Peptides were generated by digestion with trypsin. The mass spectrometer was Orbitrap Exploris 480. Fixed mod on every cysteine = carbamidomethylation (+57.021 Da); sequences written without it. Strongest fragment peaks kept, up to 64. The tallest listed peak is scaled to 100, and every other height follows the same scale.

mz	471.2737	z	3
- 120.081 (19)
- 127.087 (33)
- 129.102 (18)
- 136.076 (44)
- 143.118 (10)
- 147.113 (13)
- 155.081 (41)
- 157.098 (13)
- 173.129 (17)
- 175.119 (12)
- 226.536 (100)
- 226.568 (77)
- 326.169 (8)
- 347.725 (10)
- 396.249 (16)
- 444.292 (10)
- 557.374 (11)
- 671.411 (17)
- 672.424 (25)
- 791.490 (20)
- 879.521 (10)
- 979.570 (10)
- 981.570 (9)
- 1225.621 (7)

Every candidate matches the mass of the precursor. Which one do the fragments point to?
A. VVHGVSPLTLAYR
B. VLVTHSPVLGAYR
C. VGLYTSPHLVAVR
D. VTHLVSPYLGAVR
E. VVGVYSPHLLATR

Candidate C, VGLYTSPHLVAVR.

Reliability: 99%
Peak assignments:
m/z 136.076: imm Y
m/z 791.490: y7+
m/z 129.102: a2+
m/z 396.249: y7++
m/z 157.098: b2+
m/z 175.119: y1+
m/z 557.374: y5+
m/z 979.570: y9+
m/z 347.725: y6++
m/z 444.292: y4+